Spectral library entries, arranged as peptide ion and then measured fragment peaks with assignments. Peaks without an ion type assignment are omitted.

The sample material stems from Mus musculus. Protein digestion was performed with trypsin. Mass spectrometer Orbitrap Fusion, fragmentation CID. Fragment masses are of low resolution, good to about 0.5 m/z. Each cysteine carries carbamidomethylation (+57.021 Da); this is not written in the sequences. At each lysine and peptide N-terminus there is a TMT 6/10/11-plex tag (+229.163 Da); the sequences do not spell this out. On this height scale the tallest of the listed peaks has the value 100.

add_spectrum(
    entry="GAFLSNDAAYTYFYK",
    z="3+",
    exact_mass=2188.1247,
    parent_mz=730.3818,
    masses=np.array([376.41, 377.42, 503.36, 539.33, 540.34, 618.31, 620.29, 686.41, 687.47, 752.33, 816.96, 825.77, 849.51, 907.53, 950.48, 951.55, 1239.52]),
    heights=np.array([52, 12, 9, 100, 26, 6, 21, 76, 26, 22, 13, 39, 23, 46, 13, 7, 5]),
    assignment=["y1", "y1 13C", "b8(2+)", "y2", "y2 13C", "b4", "b10(2+)", "y3", "y3 13C", "b12(2+)", "b13-18(2+)", "b13(2+)", "y4", "b14(2+)", "y5", "y5 13C", "b10"]
)
Chance of being right: 99%